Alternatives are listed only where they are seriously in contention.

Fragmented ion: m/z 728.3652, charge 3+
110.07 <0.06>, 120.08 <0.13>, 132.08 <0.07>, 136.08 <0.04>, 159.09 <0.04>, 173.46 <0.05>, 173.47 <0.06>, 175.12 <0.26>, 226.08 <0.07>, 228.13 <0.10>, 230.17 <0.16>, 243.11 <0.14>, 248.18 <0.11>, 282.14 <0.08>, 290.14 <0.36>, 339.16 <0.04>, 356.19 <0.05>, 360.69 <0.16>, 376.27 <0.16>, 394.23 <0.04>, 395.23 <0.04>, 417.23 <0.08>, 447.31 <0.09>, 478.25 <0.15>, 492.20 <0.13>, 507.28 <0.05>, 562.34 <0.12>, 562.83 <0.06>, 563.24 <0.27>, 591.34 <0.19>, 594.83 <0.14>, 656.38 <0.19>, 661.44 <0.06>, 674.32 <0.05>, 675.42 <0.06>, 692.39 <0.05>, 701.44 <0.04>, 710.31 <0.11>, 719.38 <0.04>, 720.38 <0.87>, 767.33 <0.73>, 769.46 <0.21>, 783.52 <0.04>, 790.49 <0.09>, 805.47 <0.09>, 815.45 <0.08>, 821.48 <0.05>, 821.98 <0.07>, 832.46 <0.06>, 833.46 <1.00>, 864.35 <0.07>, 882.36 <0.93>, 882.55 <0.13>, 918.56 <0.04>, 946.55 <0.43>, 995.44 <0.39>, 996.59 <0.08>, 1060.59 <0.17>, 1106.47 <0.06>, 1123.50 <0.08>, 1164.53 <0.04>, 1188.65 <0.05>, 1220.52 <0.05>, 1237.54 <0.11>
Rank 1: (+229.16)-TM(+15.99)LELLNQLDGFASDDR, 99%
Elemental formula: C90[13C]4H152N23[15N]O33S; Precursor mass error: -1.9 ppm; Matched intensity: 78%; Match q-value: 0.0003; Source protein: 26S proteasome regulatory subunit 6A (CTHT_0034780, G0S6F9); Location: 326-342; Stretches of unproven order: T1-M2, S14-D15
Peaks accounted for:
110.07 <0.06> = unknown, 120.08 <0.13> = Imm-F, 132.08 <0.07> = unknown, 136.08 <0.04> = unknown, 159.09 <0.04> = unknown, 173.46 <0.05> = unknown, 173.47 <0.06> = unknown, 175.12 <0.26> = y1, 226.08 <0.07> = unknown, 228.13 <0.10> = int LN, 230.17 <0.16> = tag ion, 243.11 <0.14> = int NQ, 248.18 <0.11> = unknown, 282.14 <0.08> = unknown, 290.14 <0.36> = y2, 339.16 <0.04> = unknown, 356.19 <0.05> = int LNQ, 360.69 <0.16> = unknown, 376.27 <0.16> = unknown, 394.23 <0.04> = unknown, 395.23 <0.04> = unknown, 417.23 <0.08> = unknown, 447.31 <0.09> = unknown, 478.25 <0.15> = b2, 492.20 <0.13> = y4, 507.28 <0.05> = unknown, 562.34 <0.12> = unknown, 562.83 <0.06> = unknown, 563.24 <0.27> = y5, 591.34 <0.19> = b3, 594.83 <0.14> = unknown, 656.38 <0.19> = b4-CH4SO, 661.44 <0.06> = unknown, 674.32 <0.05> = unknown, 675.42 <0.06> = unknown, 692.39 <0.05> = a4, 701.44 <0.04> = unknown, 710.31 <0.11> = y6, 719.38 <0.04> = unknown, 720.38 <0.87> = b4, 767.33 <0.73> = y7, 769.46 <0.21> = b5-CH4SO, 783.52 <0.04> = unknown, 790.49 <0.09> = unknown, 805.47 <0.09> = a5, 815.45 <0.08> = b5-H2O, 821.48 <0.05> = unknown, 821.98 <0.07> = unknown, 832.46 <0.06> = unknown, 833.46 <1.00> = b5, 864.35 <0.07> = y8-H2O, 882.36 <0.93> = y8, 882.55 <0.13> = b6-CH4SO, 918.56 <0.04> = a6, 946.55 <0.43> = b6, 995.44 <0.39> = y9, 996.59 <0.08> = b7-CH4SO, 1060.59 <0.17> = b7, 1106.47 <0.06> = y10-NH3, 1123.50 <0.08> = y10, 1164.53 <0.04> = unknown, 1188.65 <0.05> = b8, 1220.52 <0.05> = y11-NH3, 1237.54 <0.11> = y11

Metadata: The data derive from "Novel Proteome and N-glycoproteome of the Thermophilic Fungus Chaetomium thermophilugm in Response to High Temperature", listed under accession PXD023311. Sample origin: Thermochaetoides thermophila. Conditions of this sample: strain: CGMCC 3.17990; material: mycelium; medium: CCM medium; time: 3 days growth; temperature: 30, 50 and 55 °C mixed in one TMT set; fraction: 13. Peptides were generated by digestion with trypsin. Mass spectrometer Q Exactive Plus, fragmentation HCD.